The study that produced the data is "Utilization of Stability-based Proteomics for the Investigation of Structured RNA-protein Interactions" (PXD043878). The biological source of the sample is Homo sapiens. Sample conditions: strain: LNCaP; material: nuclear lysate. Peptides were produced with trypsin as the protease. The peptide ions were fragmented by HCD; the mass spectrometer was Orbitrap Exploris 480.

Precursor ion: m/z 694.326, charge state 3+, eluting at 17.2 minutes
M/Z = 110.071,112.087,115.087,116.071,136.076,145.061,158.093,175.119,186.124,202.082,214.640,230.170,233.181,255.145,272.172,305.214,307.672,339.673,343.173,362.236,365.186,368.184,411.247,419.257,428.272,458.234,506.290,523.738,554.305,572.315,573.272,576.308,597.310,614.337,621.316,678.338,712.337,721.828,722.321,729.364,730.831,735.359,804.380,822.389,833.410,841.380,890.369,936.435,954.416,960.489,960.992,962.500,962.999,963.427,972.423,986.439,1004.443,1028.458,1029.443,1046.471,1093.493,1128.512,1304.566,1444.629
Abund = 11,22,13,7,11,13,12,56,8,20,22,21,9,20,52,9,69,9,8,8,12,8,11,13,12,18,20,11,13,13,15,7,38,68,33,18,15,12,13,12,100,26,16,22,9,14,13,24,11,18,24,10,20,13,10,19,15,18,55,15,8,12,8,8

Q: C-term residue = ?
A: R, that is, arginine.

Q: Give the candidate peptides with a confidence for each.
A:
- (tmtpro)-GGSN(deam)GGSNVGMEDGERPR 99%

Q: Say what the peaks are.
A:
m/z 730.83: y14^2
m/z 307.67: y5^2
m/z 614.34: y5
m/z 175.12: y1
m/z 1029.44: y9-17
m/z 272.17: y2
m/z 597.31: y5-17
m/z 621.32: b4
m/z 735.36: b6
m/z 936.44: b8
m/z 112.09: imm R-17
m/z 822.39: b7
m/z 214.64: y3^2
m/z 506.29: b3
m/z 255.15: y2-17
m/z 202.08: int SN
m/z 1028.46: y9-18
m/z 678.34: b5
m/z 804.38: b7-18
m/z 712.34: y6-17
m/z 1046.47: y9
m/z 573.27: y10^2
m/z 841.38: y7-17
m/z 419.26: b2
m/z 722.32: y14-17^2
m/z 145.06: int GS
m/z 158.09: y1-17
m/z 428.27: y3
m/z 721.83: y14-18^2
m/z 365.19: y6^2
m/z 1128.51: y10-17
m/z 729.36: y6
m/z 411.25: y3-17
m/z 523.74: y9^2
m/z 972.42: y8-17
m/z 305.21: whole tag
m/z 343.17: int GER
m/z 362.24: b1